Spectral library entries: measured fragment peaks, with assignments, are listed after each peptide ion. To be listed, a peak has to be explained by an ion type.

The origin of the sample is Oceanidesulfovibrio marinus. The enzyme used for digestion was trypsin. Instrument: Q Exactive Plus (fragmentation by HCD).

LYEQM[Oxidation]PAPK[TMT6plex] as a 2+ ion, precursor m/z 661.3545
101.0714 -> 4 [Imm-Q]
136.0756 -> 11 [Imm-Y]
169.0970 -> 6 [PA internal]
230.1702 -> 32 [whole tag]
240.0976 -> 9 [EQ-18 internal]
245.0961 -> 3 [M[Oxidation]P internal]
249.1594 -> 25 [a2]
258.1082 -> 10 [EQ internal]
276.1013 -> 7 [QM[Oxidation] internal]
277.1549 -> 16 [b2]
293.1130 -> 4 [YE internal]
321.2126 -> 7 [y4^2+]
376.2754 -> 23 [y1]
387.1331 -> 16 [EQM[Oxidation]-18 internal]
394.7302 -> 3 [y5^2+]
405.1429 -> 6 [EQM[Oxidation] internal]
406.1961 -> 5 [b3]
421.1714 -> 5 [YEQ internal]
473.3282 -> 100 [y2]
534.2554 -> 8 [b4]
544.3659 -> 11 [y3]
568.2072 -> 5 [YEQM[Oxidation] internal]
617.2918 -> 5 [b5-64]
629.3574 -> 16 [p-64^2+]
641.4178 -> 98 [y4]
681.2893 -> 3 [b5]
724.4573 -> 8 [y5-64]
778.3480 -> 4 [b6]
788.4526 -> 5 [y5]
Assignment confidence: 99%